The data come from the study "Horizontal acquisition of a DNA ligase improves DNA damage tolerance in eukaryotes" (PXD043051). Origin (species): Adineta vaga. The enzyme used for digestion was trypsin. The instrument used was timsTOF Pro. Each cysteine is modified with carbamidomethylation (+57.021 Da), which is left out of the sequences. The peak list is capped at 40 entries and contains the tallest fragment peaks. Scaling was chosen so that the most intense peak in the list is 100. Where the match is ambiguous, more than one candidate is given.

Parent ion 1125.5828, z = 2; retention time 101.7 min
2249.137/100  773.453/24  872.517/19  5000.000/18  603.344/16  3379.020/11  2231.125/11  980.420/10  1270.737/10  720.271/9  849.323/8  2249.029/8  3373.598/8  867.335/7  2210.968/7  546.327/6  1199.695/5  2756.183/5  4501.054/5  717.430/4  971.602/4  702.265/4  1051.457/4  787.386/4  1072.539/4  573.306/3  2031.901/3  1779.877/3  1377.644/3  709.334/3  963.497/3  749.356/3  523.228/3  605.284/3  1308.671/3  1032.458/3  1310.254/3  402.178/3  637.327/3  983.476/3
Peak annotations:
y5: 546.33
y6: 603.34
b7-H2O: 702.27
b7: 720.27
y8: 773.45
b8-H2O: 849.32
b8: 867.34
y9: 872.52
b9: 980.42
b10: 1051.46
y12: 1199.70
y13: 1270.74
Best hit: SGETEDTFIADLVVGLGTGQIK
How sure: very likely
Other possibilities: nothing close
Modified residues: none | Molecular formula: C98H160N24O36 | Monoisotopic mass: 2249.1427 Da | Bond coverage: 8 of 21 | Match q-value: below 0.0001 | Order taken from the database: S1-T7, D11-V13, G15-L16, T18-K22